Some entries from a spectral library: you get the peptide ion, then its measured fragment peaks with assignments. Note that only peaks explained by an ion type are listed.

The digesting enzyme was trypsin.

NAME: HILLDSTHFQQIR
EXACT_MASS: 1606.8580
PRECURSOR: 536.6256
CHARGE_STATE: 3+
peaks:
  110.0712 | 100 "immonium H"
  120.0788 | 19 "immonium F"
  175.1207 | 31 "y(1)"
  251.1507 | 21 "b(2)"
  544.3209 | 17 "y(4)"
  691.3879 | 44 "y(5)"
  828.4479 | 21 "y(6)"
  1131.5564 | 30 "y(9)"
  1244.6411 | 18 "y(10)"
  1357.7233 | 28 "y(11)"
Confidence in the match: 0.99

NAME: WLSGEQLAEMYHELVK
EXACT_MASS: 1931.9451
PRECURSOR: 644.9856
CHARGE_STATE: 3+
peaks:
  147.1127 | 25 "y(1)"
  159.0914 | 81 "immonium W"
  246.1821 | 11 "y(2)"
  258.1098 | 11 "internal EQ"
  272.1760 | 93 "a(2)"
  300.1696 | 17 "b(2)"
  315.1295 | 10 "internal GEQ"
  402.1612 | 21 "internal SGEQ"
  488.3121 | 12 "y(4)"
  625.3669 | 26 "y(5)"
  684.2996 | 17 "b(6)-NH3"
  788.4304 | 31 "y(6)"
  919.4696 | 40 "y(7)"
  1048.5132 | 56 "y(8)"
  1119.5472 | 100 "y(9)"
  1232.6296 | 35 "y(10)"
  1343.6763 | 20 "y(11)-NH3"
  1633.7892 | 35 "y(14)"
Confidence in the match: 0.90

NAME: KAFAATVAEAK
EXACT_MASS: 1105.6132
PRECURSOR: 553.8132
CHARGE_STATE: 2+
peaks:
  120.0804 | 4 "immonium F"
  129.1021 | 85 "y(1)-H2O"
  147.1127 | 13 "y(1)"
  183.1126 | 7 "b(2)-NH3"
  200.1400 | 17 "b(2)"
  218.1495 | 23 "y(2)"
  244.1287 | 3 "internal AAT"
  347.1970 | 6 "y(3)"
  418.2308 | 13 "y(4)"
  489.2798 | 6 "b(5)"
  517.2996 | 6 "y(5)"
  618.3451 | 10 "y(6)"
  689.3878 | 29 "b(7)"
  760.4216 | 38 "b(8)"
  889.4741 | 18 "b(9)"
  907.4899 | 66 "y(9)"
  978.5255 | 44 "y(10)"
  1106.6230 | 100 "prec"
Confidence in the match: 0.99

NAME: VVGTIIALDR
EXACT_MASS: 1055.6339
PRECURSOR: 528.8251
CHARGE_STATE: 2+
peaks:
  171.1491 | 46 "a(2)"
  175.1189 | 9 "y(1)"
  199.1456 | 16 "b(2)"
  215.1399 | 1 "internal TI"
  240.1338 | 2 "internal VGT-H2O"
  256.1657 | 3 "b(3)"
  258.1430 | 1 "internal VGT"
  339.2038 | 4 "b(4)-H2O"
  357.2123 | 2 "b(4)"
  403.2312 | 2 "y(3)"
  452.2859 | 2 "b(5)-H2O"
  474.2646 | 13 "y(4)"
  587.3515 | 25 "y(5)"
  700.4378 | 17 "y(6)"
  801.4830 | 7 "y(7)"
  840.4918 | 10 "y(8)-H2O"
  858.5044 | 100 "y(8)"
  939.5604 | 2 "y(9)-H2O"
  957.5725 | 10 "y(9)"
Confidence in the match: 0.99

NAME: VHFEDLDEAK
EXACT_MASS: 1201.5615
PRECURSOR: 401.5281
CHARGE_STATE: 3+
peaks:
  102.0553 | 27 "immonium E"
  110.0707 | 90 "immonium H"
  120.0806 | 63 "immonium F"
  147.1125 | 86 "y(1)"
  218.1500 | 57 "y(2)"
  237.1350 | 100 "b(2)"
  329.1820 | 40 "y(3)-H2O"
  384.2029 | 47 "b(3)"
  462.2202 | 95 "y(4)"
  513.2479 | 23 "b(4)"
  529.2037 | 28 "internal HFED"
  628.2711 | 92 "b(5)"
Confidence in the match: 0.99